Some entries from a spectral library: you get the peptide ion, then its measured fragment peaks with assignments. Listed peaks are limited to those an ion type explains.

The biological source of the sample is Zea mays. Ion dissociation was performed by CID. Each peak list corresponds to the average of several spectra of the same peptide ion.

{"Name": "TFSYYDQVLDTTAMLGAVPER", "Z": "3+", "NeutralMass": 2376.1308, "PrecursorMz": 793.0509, "msms": [[336.150, 7, "b3"], [401.204, 17, "y3"], [407.145, 6, "YDQ internal"], [500.280, 17, "y4"], [571.313, 19, "y5"], [573.304, 5, "y11^2"], [611.299, 5, "y6-NH3"], [628.331, 100, "y6"], [662.270, 7, "b5"], [741.412, 49, "y7"], [777.311, 7, "b6"], [872.450, 31, "y8"], [887.345, 6, "b7-H2O"], [943.491, 9, "y9"], [1004.417, 9, "b8"], [1044.535, 6, "y10"]]}
Estimated probability: 0.99

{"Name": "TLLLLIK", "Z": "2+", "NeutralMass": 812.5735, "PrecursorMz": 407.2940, "msms": [[260.189, 12, "y2"], [328.218, 7, "b3"], [373.273, 17, "y3"], [486.359, 28, "y4"], [599.440, 100, "y5"], [712.529, 17, "y6"]]}
Estimated probability: 0.99